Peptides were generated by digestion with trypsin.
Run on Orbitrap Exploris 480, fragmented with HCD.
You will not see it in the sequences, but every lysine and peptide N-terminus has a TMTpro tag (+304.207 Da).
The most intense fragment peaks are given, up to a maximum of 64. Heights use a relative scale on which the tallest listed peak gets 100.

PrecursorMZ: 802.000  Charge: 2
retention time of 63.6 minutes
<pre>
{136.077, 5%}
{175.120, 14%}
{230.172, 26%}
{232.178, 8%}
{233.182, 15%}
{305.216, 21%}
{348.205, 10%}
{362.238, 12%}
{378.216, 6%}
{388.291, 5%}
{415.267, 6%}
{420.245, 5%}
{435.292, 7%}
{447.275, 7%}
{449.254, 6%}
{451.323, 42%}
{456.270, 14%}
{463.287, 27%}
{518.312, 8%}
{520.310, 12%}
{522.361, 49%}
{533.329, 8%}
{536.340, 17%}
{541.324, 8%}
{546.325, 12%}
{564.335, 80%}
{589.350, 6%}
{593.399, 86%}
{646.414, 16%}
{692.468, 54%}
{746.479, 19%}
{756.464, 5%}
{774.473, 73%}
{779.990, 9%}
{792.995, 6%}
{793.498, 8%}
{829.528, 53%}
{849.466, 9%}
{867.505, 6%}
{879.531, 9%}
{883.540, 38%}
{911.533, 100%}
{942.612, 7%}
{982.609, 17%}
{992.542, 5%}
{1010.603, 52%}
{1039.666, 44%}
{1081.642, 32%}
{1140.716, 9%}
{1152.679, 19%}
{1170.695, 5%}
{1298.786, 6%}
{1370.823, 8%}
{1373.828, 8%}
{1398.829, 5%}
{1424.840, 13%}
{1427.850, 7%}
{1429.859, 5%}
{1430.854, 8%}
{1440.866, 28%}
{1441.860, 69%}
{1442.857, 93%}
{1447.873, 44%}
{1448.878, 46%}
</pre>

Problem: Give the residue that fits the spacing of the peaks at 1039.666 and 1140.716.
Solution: That is a gap of 101.050, so it matches threonine (T) (residue mass 101.048).

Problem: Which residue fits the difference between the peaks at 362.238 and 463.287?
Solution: Observed difference: 101.049. Matching residue: threonine (T). Residue mass: 101.048.

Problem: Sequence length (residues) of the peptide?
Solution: The peptide has 10 residues.

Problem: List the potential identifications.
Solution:
#1 GTTPLHVAAK (99%)

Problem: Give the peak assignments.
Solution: y1 +K 451.323 | y2 +A 522.361 | y3 +A 593.399 | y4 +V 692.468 | y5 +H 829.528 | y5^2 415.267 | y6 +L 942.612 | y7 +P 1039.666 | y8 +T 1140.716 | b1 +G 362.238 | b2 +T 463.287 | b3 +T 564.335 | b5 +PL 774.473 | b6 +H 911.533 | b6^2 456.270 | b7 +V 1010.603 | b8 +A 1081.642 | b8^2 541.324 | b9 +A 1152.679 | b3-H2O 546.325 | b5-H2O 756.464 | a2 435.292 | a3 536.340 | a5 746.479 | a6 883.540 | a7 982.609 | parent-H2O^2 792.995 | internal PLH 348.205 | internal PLHV 447.275 | internal TPLH 449.254 | internal PLHVA 518.312 | internal PLHVAA 589.350 | cleaved tag 305.216 | parent-H2O^2 M+1 793.498

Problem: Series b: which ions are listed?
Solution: b1, b2, b3, b5, b6, b7, b8 and b9.

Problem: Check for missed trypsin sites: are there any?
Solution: No missed cleavages.